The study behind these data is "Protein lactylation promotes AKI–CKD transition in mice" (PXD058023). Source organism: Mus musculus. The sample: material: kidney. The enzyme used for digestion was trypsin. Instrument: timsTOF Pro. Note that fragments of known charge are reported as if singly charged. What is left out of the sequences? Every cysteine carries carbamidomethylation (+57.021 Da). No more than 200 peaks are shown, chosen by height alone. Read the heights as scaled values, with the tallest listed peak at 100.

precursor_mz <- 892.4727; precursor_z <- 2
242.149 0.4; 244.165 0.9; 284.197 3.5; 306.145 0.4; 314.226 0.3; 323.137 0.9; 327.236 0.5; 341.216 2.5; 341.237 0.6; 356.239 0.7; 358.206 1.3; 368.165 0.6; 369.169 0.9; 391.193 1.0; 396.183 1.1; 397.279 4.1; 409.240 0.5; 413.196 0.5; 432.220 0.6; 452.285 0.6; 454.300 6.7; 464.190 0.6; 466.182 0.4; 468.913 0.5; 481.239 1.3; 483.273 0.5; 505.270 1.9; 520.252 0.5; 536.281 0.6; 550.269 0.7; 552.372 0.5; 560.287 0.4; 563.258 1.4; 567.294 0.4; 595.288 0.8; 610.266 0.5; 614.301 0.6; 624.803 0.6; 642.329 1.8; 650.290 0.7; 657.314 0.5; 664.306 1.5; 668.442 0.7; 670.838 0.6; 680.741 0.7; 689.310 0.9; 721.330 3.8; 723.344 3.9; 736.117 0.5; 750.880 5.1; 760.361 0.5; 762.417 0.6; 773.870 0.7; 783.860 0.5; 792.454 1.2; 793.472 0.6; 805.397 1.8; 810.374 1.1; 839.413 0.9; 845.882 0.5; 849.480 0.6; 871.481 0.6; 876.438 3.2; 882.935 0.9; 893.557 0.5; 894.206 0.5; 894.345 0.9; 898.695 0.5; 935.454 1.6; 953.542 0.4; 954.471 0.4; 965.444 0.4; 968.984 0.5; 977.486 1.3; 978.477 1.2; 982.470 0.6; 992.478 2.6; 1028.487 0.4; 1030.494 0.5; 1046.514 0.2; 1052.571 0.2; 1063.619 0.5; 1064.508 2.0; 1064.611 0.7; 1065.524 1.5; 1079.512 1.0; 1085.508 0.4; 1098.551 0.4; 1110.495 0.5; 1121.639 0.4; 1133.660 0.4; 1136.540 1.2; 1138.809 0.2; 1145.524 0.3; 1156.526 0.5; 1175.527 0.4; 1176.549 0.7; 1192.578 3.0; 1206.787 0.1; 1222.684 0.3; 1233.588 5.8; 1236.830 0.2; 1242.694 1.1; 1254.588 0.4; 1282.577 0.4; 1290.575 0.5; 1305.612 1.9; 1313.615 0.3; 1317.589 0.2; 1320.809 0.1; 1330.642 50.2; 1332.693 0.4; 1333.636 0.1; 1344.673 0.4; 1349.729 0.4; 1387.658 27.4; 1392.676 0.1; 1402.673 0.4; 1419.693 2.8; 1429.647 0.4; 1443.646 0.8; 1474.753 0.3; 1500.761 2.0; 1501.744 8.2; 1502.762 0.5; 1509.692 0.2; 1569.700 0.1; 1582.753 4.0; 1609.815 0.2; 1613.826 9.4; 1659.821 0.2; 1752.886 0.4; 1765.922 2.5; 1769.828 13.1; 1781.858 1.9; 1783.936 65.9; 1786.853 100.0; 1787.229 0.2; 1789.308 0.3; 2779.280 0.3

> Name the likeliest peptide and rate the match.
{"AVILGPPGSGK[hydroxyisobutyryl]GTVCER": "90%"}

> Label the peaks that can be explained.
precursor = 1783.936, y12 = 1330.642, y13 = 1387.658, y15 = 1613.826, b5 = 454.300, y11 = 1233.588, y14++ = 750.880, b4 = 397.279, y6 = 721.330, b3 = 284.197, y8 = 992.478, y14 = 1500.761, y7 = 935.454, y5 = 664.306, y4 = 563.258, b9 = 792.454, y10 = 1136.540, PPGSG internal = 396.183, y9 = 1079.512, y3 = 464.190, b10 = 849.480, y12-NH3++ = 657.314, b11 = 1063.619, y12-NH3 = 1313.615, b16 = 1609.815

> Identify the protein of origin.
Adenylate kinase 4, mitochondrial (Ak4, Q9WUR9), residues 8 to 24.

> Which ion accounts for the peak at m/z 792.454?
Ion b9 is the peak at m/z 792.454: the first 9 residues (AVILGPPGS), charge 1+.